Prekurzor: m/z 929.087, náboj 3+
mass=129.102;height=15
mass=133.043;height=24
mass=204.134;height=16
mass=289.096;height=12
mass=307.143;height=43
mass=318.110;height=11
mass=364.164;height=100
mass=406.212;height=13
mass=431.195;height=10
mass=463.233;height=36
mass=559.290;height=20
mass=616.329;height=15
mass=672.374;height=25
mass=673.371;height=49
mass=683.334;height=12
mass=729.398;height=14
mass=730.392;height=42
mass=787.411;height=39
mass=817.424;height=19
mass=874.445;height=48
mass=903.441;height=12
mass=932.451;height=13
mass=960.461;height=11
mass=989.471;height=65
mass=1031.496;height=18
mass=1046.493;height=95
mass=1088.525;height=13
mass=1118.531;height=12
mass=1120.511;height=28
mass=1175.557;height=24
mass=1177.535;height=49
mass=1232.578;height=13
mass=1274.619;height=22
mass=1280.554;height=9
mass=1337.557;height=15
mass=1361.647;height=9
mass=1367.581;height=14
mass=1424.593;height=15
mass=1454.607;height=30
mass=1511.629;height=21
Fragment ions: -
Proposed peptide: no confident match

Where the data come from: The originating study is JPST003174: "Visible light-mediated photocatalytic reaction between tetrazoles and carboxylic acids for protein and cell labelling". The study develops a visible light-driven photocatalytic conversion of tetrazoles into nitrile imines that react with carboxylic acids in water, used to label carboxylic acid residues in proteins. Purified model proteins (bovine serum albumin, aldolase, chymotrypsinogen, glutathione S-transferase) and a control versus probe-treated sample were analysed by mass spectrometry to identify labelled sites. Protein cleavage by trypsin. Peptide fragmentation: HCD.